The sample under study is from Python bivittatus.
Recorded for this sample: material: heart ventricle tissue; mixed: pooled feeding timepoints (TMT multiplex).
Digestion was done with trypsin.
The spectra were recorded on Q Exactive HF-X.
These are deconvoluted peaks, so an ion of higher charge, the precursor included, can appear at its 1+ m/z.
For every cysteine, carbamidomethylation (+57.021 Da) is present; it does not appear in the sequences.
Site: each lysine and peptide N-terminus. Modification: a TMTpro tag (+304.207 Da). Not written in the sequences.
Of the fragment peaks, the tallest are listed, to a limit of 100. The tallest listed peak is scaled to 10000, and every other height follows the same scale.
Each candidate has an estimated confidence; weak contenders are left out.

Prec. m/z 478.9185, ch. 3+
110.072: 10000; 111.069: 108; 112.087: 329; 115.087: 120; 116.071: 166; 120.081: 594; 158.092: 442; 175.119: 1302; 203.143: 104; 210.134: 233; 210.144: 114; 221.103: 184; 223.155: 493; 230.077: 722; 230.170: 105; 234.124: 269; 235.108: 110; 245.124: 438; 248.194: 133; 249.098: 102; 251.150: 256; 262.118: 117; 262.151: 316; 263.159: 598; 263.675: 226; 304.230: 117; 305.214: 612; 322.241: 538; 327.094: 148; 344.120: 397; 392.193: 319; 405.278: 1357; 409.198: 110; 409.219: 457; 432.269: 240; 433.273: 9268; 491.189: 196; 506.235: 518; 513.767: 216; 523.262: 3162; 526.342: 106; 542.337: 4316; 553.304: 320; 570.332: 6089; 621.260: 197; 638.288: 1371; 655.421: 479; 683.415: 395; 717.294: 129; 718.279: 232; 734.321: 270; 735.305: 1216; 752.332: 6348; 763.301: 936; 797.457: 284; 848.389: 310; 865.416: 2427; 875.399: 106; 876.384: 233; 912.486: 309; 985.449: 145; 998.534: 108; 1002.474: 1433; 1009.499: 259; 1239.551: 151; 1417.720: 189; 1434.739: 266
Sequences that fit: {"QHINDNFSR": "99%"}
Mods: only the fixed ones
Formula: C55[13C]7H96N18[15N]2O19
Precursor error: +0.0 ppm
Share of listed intensity explained: 91%
Bond coverage: 8 of 8
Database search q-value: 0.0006
Neutral mass: 1433.734 Da
Residues whose order the peaks leave open: none
Annotated peaks: 110.072 -> Imm-H | 112.087 -> Imm-R-NH3 | 120.081 -> Imm-F | 158.092 -> y1-NH3 | 175.119 -> y1 | 223.155 -> internal HI-CO | 230.077 -> internal ND | 234.124 -> internal NF-CO | 235.108 -> internal FS | 245.124 -> y2-NH3 | 251.150 -> internal HI | 262.118 -> internal NF | 262.151 -> y2 | 305.214 -> tag ion | 344.120 -> internal NDN | 392.193 -> y3-NH3 | 405.278 -> a1 | 409.219 -> y3 | 433.273 -> b1 | 491.189 -> internal NDNF | 506.235 -> y4-NH3 | 513.767 -> b6^2 | 523.262 -> y4 | 542.337 -> a2 | 553.304 -> b2-NH3 | 570.332 -> b2 | 621.260 -> y5-NH3 | 638.288 -> y5 | 655.421 -> a3 | 683.415 -> b3 | 734.321 -> y6-H2O | 735.305 -> y6-NH3 | 752.332 -> y6 | 797.457 -> b4 | 848.389 -> y7-NH3 | 865.416 -> y7 | 912.486 -> b5 | 985.449 -> y8-NH3 | 1002.474 -> y8 | 1009.499 -> b6-NH3 | 1434.739 -> p